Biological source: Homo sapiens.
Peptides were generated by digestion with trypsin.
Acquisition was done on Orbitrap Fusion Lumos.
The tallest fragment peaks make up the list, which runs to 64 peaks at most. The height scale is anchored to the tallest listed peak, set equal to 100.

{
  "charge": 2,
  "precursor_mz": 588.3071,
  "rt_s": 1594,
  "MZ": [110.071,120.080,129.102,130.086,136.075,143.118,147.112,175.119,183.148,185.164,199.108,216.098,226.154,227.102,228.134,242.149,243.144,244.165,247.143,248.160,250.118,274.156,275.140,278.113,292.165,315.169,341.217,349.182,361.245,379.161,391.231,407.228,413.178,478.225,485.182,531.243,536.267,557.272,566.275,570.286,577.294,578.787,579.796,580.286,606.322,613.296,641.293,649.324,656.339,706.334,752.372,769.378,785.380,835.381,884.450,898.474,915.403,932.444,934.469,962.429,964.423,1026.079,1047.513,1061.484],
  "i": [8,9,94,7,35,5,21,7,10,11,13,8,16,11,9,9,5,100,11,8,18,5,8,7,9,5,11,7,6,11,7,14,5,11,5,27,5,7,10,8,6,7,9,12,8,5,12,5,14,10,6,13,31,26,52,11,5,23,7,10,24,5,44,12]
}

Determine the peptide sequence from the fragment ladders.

Precursor (2+) at m/z 588.3071: neutral mass 1174.600 Da.

y series (read from the C-terminus; start 19.018, water plus a proton):
y1 147.112: +128.094 = K
y2 244.165: +97.053 = P
y3 407.228: +163.063 = Y
y4 570.286: +163.058 = Y
y6 785.380: +215.094 = possibly N + T, or Q + S (order not shown)
y7 884.450: +99.070 = V
y8 1047.513: +163.063 = Y
Last y ion to MH+: 128.09 = K

The b series goes from the N-terminus, and its starting value is a proton (1.007):
b2 292.165: +291.158 = possibly K + Y (order not shown)
b3 391.231: +99.066 = V
b5 606.322: +215.091 = possibly N + T, or Q + S (order not shown)
b6 769.378: +163.056 = Y
b7 932.444: +163.066 = Y
Delta (MH+ - H2O - last b): 225.15 = possibly K + P (order not shown)

Reading, N- to C-terminus: KYV[gap 215.091]YYPK (unresolved stretches are given as masses).

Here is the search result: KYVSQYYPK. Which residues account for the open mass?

Gap 215.091 -> SQ (215.091)
The whole peptide comes to 1174.602 Da, against 1174.600 measured.

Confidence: 0.99
Fragment matches: y1 (147.112), y2 (244.165), y3 (407.228), y4 (570.286), y6 (785.380), y7 (884.450), y8 (1047.513), b2 (292.165), b3 (391.231), b5 (606.322), b6 (769.378), b7 (932.444), y1-H2O (129.102), y1-NH3 (130.086), y2-H2O (226.154), b2-H2O (274.156), b2-NH3 (275.140), prec-NH3++ (579.796), internal SQ (216.098), internal SQY (379.161), internal YVSQ (478.225), Y immonium (136.075)